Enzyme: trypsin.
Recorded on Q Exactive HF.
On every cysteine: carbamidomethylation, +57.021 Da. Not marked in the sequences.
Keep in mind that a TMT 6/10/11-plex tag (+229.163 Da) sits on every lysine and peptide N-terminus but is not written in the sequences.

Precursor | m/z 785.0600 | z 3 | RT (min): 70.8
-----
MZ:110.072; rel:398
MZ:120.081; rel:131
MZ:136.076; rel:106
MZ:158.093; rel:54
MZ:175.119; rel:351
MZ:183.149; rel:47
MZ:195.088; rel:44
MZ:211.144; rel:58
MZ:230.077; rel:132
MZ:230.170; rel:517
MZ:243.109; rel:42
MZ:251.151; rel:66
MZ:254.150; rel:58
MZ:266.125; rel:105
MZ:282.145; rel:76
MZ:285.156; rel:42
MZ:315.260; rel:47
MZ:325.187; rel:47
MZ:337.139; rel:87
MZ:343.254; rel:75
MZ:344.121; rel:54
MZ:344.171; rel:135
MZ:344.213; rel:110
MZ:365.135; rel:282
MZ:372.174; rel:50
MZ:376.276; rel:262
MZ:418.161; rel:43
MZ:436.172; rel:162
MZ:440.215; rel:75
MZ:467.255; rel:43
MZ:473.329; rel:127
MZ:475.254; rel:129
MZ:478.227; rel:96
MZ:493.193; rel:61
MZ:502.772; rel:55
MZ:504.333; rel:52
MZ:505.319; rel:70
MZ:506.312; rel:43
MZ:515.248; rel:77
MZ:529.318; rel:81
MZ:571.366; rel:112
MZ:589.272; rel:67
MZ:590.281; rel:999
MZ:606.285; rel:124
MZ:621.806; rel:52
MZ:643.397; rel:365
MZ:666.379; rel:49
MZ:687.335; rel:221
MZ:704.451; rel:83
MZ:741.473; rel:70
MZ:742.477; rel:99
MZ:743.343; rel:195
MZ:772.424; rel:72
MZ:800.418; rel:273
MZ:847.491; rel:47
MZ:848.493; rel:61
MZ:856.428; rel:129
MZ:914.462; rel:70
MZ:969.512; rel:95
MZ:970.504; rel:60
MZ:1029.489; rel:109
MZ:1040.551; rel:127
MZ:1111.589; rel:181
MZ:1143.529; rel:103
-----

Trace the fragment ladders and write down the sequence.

Charge 3+ and m/z 785.0600 put the neutral mass of the precursor at 2352.158 Da.

Beginning at water plus a proton (19.018), read the y ions from the C-terminus:
y1 175.119: +156.101 = R
y(n) 478.227: +303.108 = an unread stretch
y(n) 606.285: +128.058 = Q
y(n) 743.343: +137.058 = H
y(n) 856.428: +113.085 = L/I
y(n) 969.512: +113.084 = L/I
y(n) 1040.551: +71.039 = A
y(n) 1111.589: +71.038 = A
Mass difference, last y ion to MH+: 1241.58 = an unread stretch

b series (read from the N-terminus; start 1.007, a proton):
b1 344.213: +343.206 = N with the terminal +229.16
b2 475.254: +131.041 = M
b3 590.281: +115.027 = D
b4 687.335: +97.054 = P
b5 800.418: +113.083 = L/I
b6 914.462: +114.044 = N
b7 1029.489: +115.027 = D
b8 1143.529: +114.040 = N

The complement of y 1111.589 lies 99.05 from b 1143.529: V

What the steps support is NMDPLNDNVAALLHQ(303.108 Da)R; they leave the rest open. Mass does not tell L from I, so L stands for either.

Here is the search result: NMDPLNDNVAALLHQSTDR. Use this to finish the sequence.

STD accounts for the 303.108 gap (calc. 303.107).
Its calculated mass is 2352.169 Da, and the precursor gives 2352.158.

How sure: highly likely
Assignments:
y_1 175.12
y_4 478.23
y_5 606.29
y_6 743.34
y_6++ 372.17
y_7 856.43
y_8 969.51
y_9 1040.55
y_10 1111.59
b_1 344.21
b_2 475.25
b_3 590.28
b_4 687.34
b_5 800.42
b_6 914.46
b_7 1029.49
b_8 1143.53
y_1-NH3 158.09
a_5 772.42
int(PL-CO) 183.15
int(PL) 211.14
int(ND) 230.08
int(LH) 251.15
int(HQ) 266.13
int(NVA) 285.16
int(PLN) 325.19
int(NDN) 344.12
int(DPLN) 440.22
immonium H 110.07
cleaved tag 230.17